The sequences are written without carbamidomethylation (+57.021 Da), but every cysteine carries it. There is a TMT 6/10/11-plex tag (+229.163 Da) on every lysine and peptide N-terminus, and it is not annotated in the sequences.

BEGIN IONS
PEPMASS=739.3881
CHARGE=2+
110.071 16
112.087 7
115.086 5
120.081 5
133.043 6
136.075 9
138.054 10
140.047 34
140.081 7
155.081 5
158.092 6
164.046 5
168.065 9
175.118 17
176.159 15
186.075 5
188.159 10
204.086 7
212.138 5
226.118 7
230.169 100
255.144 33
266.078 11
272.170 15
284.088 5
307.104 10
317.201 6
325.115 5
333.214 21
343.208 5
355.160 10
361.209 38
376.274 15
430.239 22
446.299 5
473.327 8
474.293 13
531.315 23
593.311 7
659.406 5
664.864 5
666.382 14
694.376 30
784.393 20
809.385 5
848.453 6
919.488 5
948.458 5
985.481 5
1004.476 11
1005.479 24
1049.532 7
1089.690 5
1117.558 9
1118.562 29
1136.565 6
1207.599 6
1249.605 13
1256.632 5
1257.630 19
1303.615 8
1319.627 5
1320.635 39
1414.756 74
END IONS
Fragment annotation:
175.118 y1+
272.170 y2+
343.208 y3+
430.239 y4+
784.393 y8+
1004.476 y10+
1117.558 y11+
361.209 b1+
474.293 b2+
531.315 b3+
694.376 b4+
848.453 b6+
919.488 b7+
158.092 y1-NH3+
255.144 y2-NH3+
333.214 a1+
446.299 a2+
666.382 a4+
226.118 internal PGA
355.160 internal PGAE
112.087 immonium R-NH3
136.075 immonium Y
230.169 whole tag
Shortlist:
* MLGYPGAESAPR (99%)
PTMs: only the fixed ones
Precursor mass error: +1.3 ppm
Share of listed intensity explained: 47%
Bond coverage: 10 of 11
Protein match: SRCR domain-containing protein (NEMVEDRAFT_v1g60847, A7RVH4)
Residues: 41-52
Measured neutral mass: 1476.762 Da
Residues the ladder does not order: P5-G6

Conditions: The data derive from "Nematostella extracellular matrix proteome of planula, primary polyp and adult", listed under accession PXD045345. Species of origin: Nematostella vectensis. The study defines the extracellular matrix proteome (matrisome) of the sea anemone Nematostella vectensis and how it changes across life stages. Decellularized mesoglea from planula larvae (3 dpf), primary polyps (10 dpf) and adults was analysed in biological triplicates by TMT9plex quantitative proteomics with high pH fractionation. Recorded for this sample: material: decellularized mesoglea (extracellular matrix). Digestion was done with trypsin. The instrument was Q Exactive.